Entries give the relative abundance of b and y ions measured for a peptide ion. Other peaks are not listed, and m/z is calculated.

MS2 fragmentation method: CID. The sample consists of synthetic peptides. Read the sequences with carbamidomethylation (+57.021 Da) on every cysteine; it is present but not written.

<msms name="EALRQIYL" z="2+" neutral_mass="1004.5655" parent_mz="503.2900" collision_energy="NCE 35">
<mzs>201.087 295.165 356.211 408.249 437.743 438.769 470.272 536.308 598.331 692.409 711.415 805.493 874.478</mzs>
<intensities>23 999 68 34 783 340 34 34 34 57 738 45 238</intensities>
<assignment>"b2+" "y2+" "b6++" "y3+" "b7++" "y7++" "b4+" "y4+" "b5+" "y5+" "b6+" "y6+" "b7+"</assignment>
</msms>

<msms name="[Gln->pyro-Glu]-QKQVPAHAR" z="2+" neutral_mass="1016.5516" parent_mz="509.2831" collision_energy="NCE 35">
<mzs>175.119 240.134 246.156 276.156 368.193 383.215 386.709 389.720 422.227 454.252 467.261 551.305 564.314 635.351 650.373 772.410 778.432 843.447</mzs>
<intensities>10 70 20 10 30 50 10 20 50 30 290 999 10 30 100 30 50 20</intensities>
<assignment>"y1+" "b2+" "y2+" "y5++" "b3+" "y3+" "b7++" "y7++" "b8++" "y4+" "b4+" "y5+" "b5+" "b6+" "y6+" "b7+" "y7+" "b8+"</assignment>
</msms>

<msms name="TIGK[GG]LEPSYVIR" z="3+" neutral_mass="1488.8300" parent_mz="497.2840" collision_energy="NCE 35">
<mzs>215.139 288.203 367.713 378.716 387.271 432.235 470.759 488.777 514.298 550.335 552.290 609.846 627.382 637.367 638.356 694.898 734.420 756.425</mzs>
<intensities>100 20 300 90 30 10 20 20 20 40 10 10 20 30 999 10 140 120</intensities>
<assignment>"b2+" "y2+" "y6++" "b6++" "y3+" "y7++" "b8++" "y8++" "b4+" "y4+" "b9++" "y9++" "b5+" "y5+" "y10++" "y11++" "y6+" "b6+"</assignment>
</msms>

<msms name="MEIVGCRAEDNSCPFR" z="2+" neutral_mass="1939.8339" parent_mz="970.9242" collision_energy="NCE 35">
<mzs>374.174 419.240 579.271 626.280 666.303 706.296 734.806 780.346 784.341 840.883 846.396 895.373 905.404 917.433 1024.415 1046.476 1095.452 1161.503 1275.546 1362.578 1522.608 1766.729</mzs>
<intensities>20 40 30 10 40 20 20 929 20 370 50 140 10 50 40 110 100 999 40 30 80 40</intensities>
<assignment>"b3+" "y3+" "y4+" "y10++" "y5+" "y11++" "y12++" "y6+" "y13++" "y14++" "b7+" "y7+" "y15++" "b8+" "y8+" "b9+" "y9+" "b10+" "b11+" "b12+" "b13+" "b15+"</assignment>
</msms>

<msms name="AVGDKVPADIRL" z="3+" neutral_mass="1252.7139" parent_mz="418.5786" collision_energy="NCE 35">
<mzs>171.113 343.161 401.287 513.801 516.314 542.311 570.325 591.846 684.404</mzs>
<intensities>100 60 30 20 20 999 20 20 30</intensities>
<assignment>"b2+" "b4+" "y3+" "y9++" "y4+" "y10++" "b6+" "y11++" "y6+"</assignment>
</msms>

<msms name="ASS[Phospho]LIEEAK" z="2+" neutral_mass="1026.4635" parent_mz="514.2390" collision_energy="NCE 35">
<mzs>147.113 159.076 218.150 295.163 326.075 347.193 351.705 435.204 439.159 476.235 478.720 552.243 589.319 681.286 702.403 810.328 869.402 881.365 956.434</mzs>
<intensities>20 80 200 50 160 180 10 60 50 979 210 190 999 50 250 150 370 70 30</intensities>
<assignment>"y1+" "b2+" "y2+" "y5++" "b3+" "y3+" "y6++" "y7++" "b4+" "y4+" "y8++" "b5+" "y5+" "b6+" "y6+" "b7+" "y7+" "b8+" "y8+"</assignment>
</msms>

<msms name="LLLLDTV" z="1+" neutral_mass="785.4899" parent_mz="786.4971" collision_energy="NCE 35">
<mzs>227.175 340.259 447.245 453.344 560.329 568.370 669.418 673.413</mzs>
<intensities>30 150 60 120 200 480 999 110</intensities>
<assignment>"b2+" "b3+" "y4+" "b4+" "y5+" "b5+" "b6+" "y6+"</assignment>
</msms>

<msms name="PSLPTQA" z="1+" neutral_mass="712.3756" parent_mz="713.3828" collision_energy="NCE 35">
<mzs>218.114 298.176 319.161 416.214 496.277 529.298 616.330 624.335</mzs>
<intensities>40 10 30 999 30 260 20 250</intensities>
<assignment>"y2+" "b3+" "y3+" "y4+" "b5+" "y5+" "y6+" "b6+"</assignment>
</msms>

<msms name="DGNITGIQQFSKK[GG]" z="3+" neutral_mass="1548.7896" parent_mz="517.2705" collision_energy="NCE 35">
<mzs>173.056 261.156 287.099 312.179 376.208 389.251 400.183 440.238 476.283 496.780 501.230 525.291 575.814 623.351 632.356 645.328 671.336 689.378 717.889 751.410 799.394</mzs>
<intensities>30 100 200 30 90 40 200 200 220 140 140 280 999 160 500 40 50 200 90 80 10</intensities>
<assignment>"b2+" "y1+" "b3+" "y4++" "y5++" "y2+" "b4+" "y6++" "y3+" "y7++" "b5+" "y8++" "y9++" "y4+" "y10++" "b12++" "b7+" "y11++" "y12++" "y5+" "b8+"</assignment>
</msms>

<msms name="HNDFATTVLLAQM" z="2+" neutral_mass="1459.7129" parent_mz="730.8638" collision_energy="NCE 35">
<mzs>278.117 349.154 443.706 462.238 500.248 514.204 556.790 575.322 585.242 592.309 656.338 674.391 686.289 775.438 787.337 876.486 886.405 947.523 999.489 1094.591 1112.573 1183.611 1311.669</mzs>
<intensities>180 210 50 180 310 30 809 450 130 999 270 270 160 80 110 110 609 30 619 20 789 679 30</intensities>
<assignment>"y2+" "y3+" "b8++" "y4+" "b9++" "b4+" "b10++" "y5+" "b5+" "b11++" "b12++" "y6+" "b6+" "y7+" "b7+" "y8+" "b8+" "y9+" "b9+" "y10+" "b10+" "b11+" "b12+"</assignment>
</msms>

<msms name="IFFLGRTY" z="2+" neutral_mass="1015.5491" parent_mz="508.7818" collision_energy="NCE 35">
<mzs>182.081 261.160 283.129 378.706 408.228 418.245 439.230 452.240 496.251 521.312 578.334 609.336 734.435 756.404 835.482 903.472</mzs>
<intensities>90 320 30 90 260 60 30 40 450 100 20 240 60 999 70 50</intensities>
<assignment>"y1+" "b2+" "y2+" "y6++" "b3+" "b7++" "y3+" "y7++" "y4+" "b4+" "b5+" "y5+" "b6+" "y6+" "b7+" "y7+"</assignment>
</msms>

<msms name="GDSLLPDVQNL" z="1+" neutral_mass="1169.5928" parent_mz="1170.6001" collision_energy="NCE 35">
<mzs>486.256 685.352 698.336 797.404 798.436 911.520 925.463 998.552 1039.505</mzs>
<intensities>20 999 10 210 200 30 170 50 130</intensities>
<assignment>"b5+" "y6+" "b7+" "b8+" "y7+" "y8+" "b9+" "y9+" "b10+"</assignment>
</msms>